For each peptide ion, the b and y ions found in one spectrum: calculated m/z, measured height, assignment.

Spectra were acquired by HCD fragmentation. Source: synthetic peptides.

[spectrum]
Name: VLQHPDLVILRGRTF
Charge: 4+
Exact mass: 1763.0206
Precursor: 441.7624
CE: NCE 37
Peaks
(166.086 11%) "y1"
(213.160 4%) "b2"
(397.240 2%) "y10(3+)"
(429.591 3%) "y11(3+)"
(431.767 2%) "y7(2+)"
(475.277 4%) "y12(3+)"
(480.257 5%) "y4"
(481.301 2%) "y8(2+)"
(537.843 41%) "y9(2+)"
(595.356 16%) "y10(2+)"
(643.883 100%) "y11(2+)"
(712.412 13%) "y12(2+)"
(1074.678 1%) "y9"

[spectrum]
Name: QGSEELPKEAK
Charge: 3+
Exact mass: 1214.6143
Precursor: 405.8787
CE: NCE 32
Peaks
(147.113 18%) "y1"
(186.087 2%) "b2"
(218.150 32%) "y2"
(238.147 1%) "y4(2+)"
(286.674 48%) "y5(2+)"
(343.216 11%) "y6(2+)"
(347.193 20%) "y3"
(402.162 1%) "b4"
(407.737 7%) "y7(2+)"
(472.258 7%) "y8(2+)"
(475.287 22%) "y4"
(515.774 6%) "y9(2+)"
(531.205 1%) "b5"
(535.262 5%) "b10(2+)"
(544.285 5%) "y10(2+)"
(572.340 100%) "y5"
(685.424 11%) "y6"
(814.467 6%) "y7"
(943.509 1%) "y8"

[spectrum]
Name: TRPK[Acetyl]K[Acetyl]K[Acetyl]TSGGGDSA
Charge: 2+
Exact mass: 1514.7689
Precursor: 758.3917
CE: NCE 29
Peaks
(177.087 43%) "y2"
(258.156 95%) "b2"
(292.114 10%) "y3"
(406.157 15%) "y5"
(463.178 27%) "y6"
(483.790 17%) "b7(2+)"
(525.314 39%) "b4"
(527.306 6%) "b8(2+)"
(550.210 33%) "y7"
(555.817 5%) "b9(2+)"
(584.328 18%) "b10(2+)"
(612.838 13%) "b11(2+)"
(651.258 27%) "y8"
(670.352 50%) "b12(2+)"
(695.420 72%) "b5"
(713.868 32%) "b13(2+)"
(821.364 19%) "y9"
(865.525 100%) "b6"
(966.573 77%) "b7"
(991.469 6%) "y10"
(1053.605 75%) "b8"
(1110.627 49%) "b9"
(1167.648 37%) "b10"
(1224.670 27%) "b11"
(1258.627 50%) "y12"
(1339.696 27%) "b12"

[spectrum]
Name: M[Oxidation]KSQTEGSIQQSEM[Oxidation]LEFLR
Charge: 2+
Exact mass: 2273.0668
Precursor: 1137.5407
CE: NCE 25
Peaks
(175.119 40%) "y1"
(276.138 40%) "b2"
(435.271 40%) "y3"
(721.319 40%) "b6"
(824.433 40%) "y6"
(865.372 20%) "b8"
(978.456 40%) "b9"
(1040.508 40%) "y8"
(1064.023 20%) "y18(2+)"
(1106.515 40%) "b10"
(1168.567 40%) "y9"
(1296.625 80%) "y10"
(1409.709 20%) "y11"
(1496.741 40%) "y12"
(1553.763 100%) "y13"
(1682.805 40%) "y14"
(1783.853 40%) "y15"
(1839.810 20%) "b16"
(1998.944 40%) "y17"

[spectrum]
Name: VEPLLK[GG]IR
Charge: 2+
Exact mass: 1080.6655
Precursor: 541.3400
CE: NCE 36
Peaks
(175.119 10%) "y1"
(229.118 17%) "b2"
(288.203 11%) "y2"
(322.216 1%) "y4(2+)"
(378.758 1%) "y5(2+)"
(427.285 39%) "y6(2+)"
(530.341 28%) "y3"
(643.425 81%) "y4"
(756.509 50%) "y5"
(853.562 100%) "y6"
(982.604 2%) "y7"

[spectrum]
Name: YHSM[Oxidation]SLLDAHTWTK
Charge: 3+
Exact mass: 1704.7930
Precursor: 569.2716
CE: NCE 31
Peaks
(147.113 29%) "y1"
(248.160 14%) "y2"
(301.130 100%) "b2"
(336.677 12%) "y5(2+)"
(372.195 27%) "y6(2+)"
(388.162 12%) "b3"
(429.709 4%) "y7(2+)"
(434.240 9%) "y3"
(535.197 5%) "b4"
(535.287 26%) "y4"
(622.229 14%) "b5"
(659.827 4%) "y11(2+)"
(672.346 15%) "y5"
(703.343 33%) "y12(2+)"
(735.313 12%) "b6"
(743.383 15%) "y6"
(771.872 3%) "y13(2+)"
(858.410 43%) "y7"
(963.424 11%) "b8"
(971.495 21%) "y8"
(1034.461 3%) "b9"
(1171.611 9%) "y10"